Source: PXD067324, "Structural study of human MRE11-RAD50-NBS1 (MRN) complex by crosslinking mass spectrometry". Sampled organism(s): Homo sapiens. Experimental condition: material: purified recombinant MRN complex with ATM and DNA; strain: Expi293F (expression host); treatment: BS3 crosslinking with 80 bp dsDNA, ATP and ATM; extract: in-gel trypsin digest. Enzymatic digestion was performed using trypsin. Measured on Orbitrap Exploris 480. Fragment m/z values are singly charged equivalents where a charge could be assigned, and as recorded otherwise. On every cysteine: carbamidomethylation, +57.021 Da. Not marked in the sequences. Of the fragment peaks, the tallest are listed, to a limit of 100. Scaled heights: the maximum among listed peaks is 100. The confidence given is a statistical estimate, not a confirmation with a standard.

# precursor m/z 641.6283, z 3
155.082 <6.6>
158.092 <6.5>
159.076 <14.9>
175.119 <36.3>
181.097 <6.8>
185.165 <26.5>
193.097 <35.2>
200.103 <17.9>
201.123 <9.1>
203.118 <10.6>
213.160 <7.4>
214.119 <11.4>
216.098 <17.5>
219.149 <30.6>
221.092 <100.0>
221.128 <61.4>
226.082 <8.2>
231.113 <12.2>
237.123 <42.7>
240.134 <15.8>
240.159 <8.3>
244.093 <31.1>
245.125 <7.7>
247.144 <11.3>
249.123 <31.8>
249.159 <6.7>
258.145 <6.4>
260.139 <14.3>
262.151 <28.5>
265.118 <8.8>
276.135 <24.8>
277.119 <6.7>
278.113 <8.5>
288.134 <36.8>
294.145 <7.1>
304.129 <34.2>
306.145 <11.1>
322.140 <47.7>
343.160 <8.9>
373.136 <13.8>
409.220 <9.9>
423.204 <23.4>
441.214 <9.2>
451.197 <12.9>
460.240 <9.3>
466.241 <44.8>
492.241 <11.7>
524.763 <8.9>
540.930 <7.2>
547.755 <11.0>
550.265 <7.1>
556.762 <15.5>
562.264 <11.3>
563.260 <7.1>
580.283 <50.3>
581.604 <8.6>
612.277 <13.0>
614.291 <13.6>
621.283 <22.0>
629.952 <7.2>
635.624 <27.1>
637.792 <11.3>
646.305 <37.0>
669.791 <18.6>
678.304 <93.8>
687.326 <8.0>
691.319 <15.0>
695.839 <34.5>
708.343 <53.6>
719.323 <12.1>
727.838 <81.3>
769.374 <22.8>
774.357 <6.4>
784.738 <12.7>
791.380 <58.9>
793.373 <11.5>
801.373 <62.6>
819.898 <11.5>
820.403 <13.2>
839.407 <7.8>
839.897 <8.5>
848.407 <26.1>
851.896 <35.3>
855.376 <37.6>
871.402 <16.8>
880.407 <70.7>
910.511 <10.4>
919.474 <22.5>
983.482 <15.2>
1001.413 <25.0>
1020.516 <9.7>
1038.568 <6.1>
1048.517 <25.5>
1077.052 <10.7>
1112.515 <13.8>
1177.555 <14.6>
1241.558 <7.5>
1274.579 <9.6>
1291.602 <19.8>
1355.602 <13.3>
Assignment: YGTFVNEEKM[Oxidation]QNGFSR
Estimated probability: 99%
PTMs: oxidation on M10
Calculated mass: 1921.8629 Da
Precursor error: +0.1 ppm
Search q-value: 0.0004
From protein: Nibrin (NBN, O60934)
Position in protein: 74-89
Neutral mass: 1921.863 Da
Stretches of unproven order: none
Explained peaks: 221.092 (b2) | 678.304 (y11^2+) | 727.838 (y12^2+) | 880.407 (y15^2+) | 801.373 (y13^2+) | 221.128 (int. TF-CO) | 791.380 (y7-CH4SO) | 708.343 (y6) | 580.283 (y5) | 322.140 (b3) | 466.241 (y4) | 855.376 (y7) | 646.305 (y11-CH4SO^2+) | 288.134 (int. GTF-H2O) | 175.119 (y1) | 851.896 (y14^2+) | 193.097 (a2) | 695.839 (y12-CH4SO^2+) | 304.129 (b3-H2O) | 249.123 (int. TF) | 244.093 (int. NE) | 219.149 (int. FV-CO) | 262.151 (y2) | 635.624 (p-H2O^3+) | 848.407 (y15-CH4SO^2+) | 1048.517 (y9-CH4SO) | 769.374 (y13-CH4SO^2+) | 919.474 (y8-CH4SO) | 621.283 (y10^2+) | 1291.602 (y11-CH4SO) | 669.791 (y11-NH3^2+) | 216.098 (int. NE-CO) | 871.402 (y15-H2O^2+) | 240.134 (int. EK-H2O) | 556.762 (y9^2+) | 983.482 (y8) | 691.319 (y6-NH3) | 159.076 (int. GT) | 1177.555 (y10-CH4SO) | 373.136 (int. NEE) | 1112.515 (y9) | 1355.602 (y11) | 820.403 (y14-CH4SO^2+ isotope) | 612.277 (y10-H2O^2+) | 451.197 (b4-H2O) | 231.113 (int. TF-H2O) | 719.323 (y12-NH3^2+) | 492.241 (y8^2+) | 819.898 (y14-CH4SO^2+) | 214.119 (int. VN) | 247.144 (int. FV) | 306.145 (int. GTF) | 547.755 (y9-H2O^2+) | 409.220 (y3) | 460.240 (y8-CH4SO^2+) | 524.763 (y9-CH4SO^2+) | 343.160 (int. VNE) | 226.082 (int. NE-H2O) | 245.125 (y2-NH3) | 1241.558 (y10) | 294.145 (a3) | 550.265 (b5-H2O) | 563.260 (y5-NH3) | 158.092 (y1-NH3) | 258.145 (int. EK)